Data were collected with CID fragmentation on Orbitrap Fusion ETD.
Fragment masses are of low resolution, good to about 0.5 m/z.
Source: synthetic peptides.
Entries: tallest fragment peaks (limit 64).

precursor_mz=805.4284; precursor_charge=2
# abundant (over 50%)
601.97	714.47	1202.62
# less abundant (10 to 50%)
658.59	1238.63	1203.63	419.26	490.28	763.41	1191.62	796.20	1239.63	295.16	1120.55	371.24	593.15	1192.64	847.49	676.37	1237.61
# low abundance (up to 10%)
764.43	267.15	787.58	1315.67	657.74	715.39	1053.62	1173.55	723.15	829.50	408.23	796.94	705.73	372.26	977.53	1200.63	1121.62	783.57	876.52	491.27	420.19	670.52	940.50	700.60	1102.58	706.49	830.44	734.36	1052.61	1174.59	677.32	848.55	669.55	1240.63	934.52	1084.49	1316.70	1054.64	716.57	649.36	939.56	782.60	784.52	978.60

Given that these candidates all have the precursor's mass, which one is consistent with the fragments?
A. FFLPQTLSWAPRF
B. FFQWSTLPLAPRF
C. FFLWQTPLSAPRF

A, which is FFLPQTLSWAPRF. The counts of b and y ions that match are 18 for A, 10 for B and 12 for C.

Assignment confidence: 99%
Peak identities: 419.26 = y3+, 490.28 = y4+, 676.37 = y5+, 763.41 = y6+, 876.52 = y7+, 977.53 = y8+, 1202.62 = y10+, 601.97 = y10++, 1315.67 = y11+, 658.59 = y11++, 295.16 = b2+, 408.23 = b3+, 734.36 = b6+, 847.49 = b7+, 934.52 = b8+, 1120.55 = b9+, 1191.62 = b10+, 829.50 = b7-H2O+, 1102.58 = b9-H2O+, 1173.55 = b10-H2O+, 267.15 = a2+, 723.15 = b12++ or y12-H2O++, 796.20 = p-H2O++, 420.19 = y3+ M+1, 491.27 = y4+ M+1, 677.32 = y5+ M+1, 764.43 = y6+ M+1, 848.55 = b7+ M+1, 978.60 = y8+ M+1, 1121.62 = b9+ M+1, 1192.64 = b10+ M+1, 1203.63 = y10+ M+1, 1316.70 = y11+ M+1